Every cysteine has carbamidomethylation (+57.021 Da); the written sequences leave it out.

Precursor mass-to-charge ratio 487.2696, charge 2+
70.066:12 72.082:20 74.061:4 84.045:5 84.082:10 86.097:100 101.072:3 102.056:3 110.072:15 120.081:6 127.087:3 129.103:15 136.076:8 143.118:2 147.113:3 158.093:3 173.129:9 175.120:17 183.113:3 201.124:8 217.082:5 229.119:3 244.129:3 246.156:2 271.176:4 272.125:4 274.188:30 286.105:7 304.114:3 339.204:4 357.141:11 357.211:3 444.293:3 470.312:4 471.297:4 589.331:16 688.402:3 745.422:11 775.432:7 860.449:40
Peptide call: IN[Deamidated]GVTVDVR [near certain]
Molecular formula: C41H72N12O15
Theoretical neutral mass: 972.5240 Da
Mass error: +0.7 ppm
Explained intensity: 63%
Bonds covered: 6 of 8
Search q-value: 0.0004
Source protein: dCTP deaminase (dcd, A0A144MGC9)
Position in protein: 28-36
Species: Enterobacter cloacae
Neutral mass: 972.525 Da
Order taken from the database: T5-D7
Interpreted peaks:
72.082 → immonium V
74.061 → immonium T
86.097 → immonium L/I
158.093 → y1-NH3+
175.120 → y1+
201.124 → a2+
229.119 → b2+
272.125 → int N[Deamidated]GV
274.188 → y2+
357.211 → int GVTV
589.331 → y5+
688.402 → y6+
745.422 → y7+
860.449 → y8+

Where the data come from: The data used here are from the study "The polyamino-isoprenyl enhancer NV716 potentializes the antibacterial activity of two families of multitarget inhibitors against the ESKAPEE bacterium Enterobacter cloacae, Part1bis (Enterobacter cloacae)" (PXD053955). The sample under study is from Enterobacter cloacae. Experimental condition: strain: ATCC 23355; material: cell lysate; extract: streptavidin enrichment of click-labelled proteins. The peptides result from digestion with trypsin. Measured on Q Exactive Plus. Fragments with a clear isotope pattern were recalculated as singly charged ions.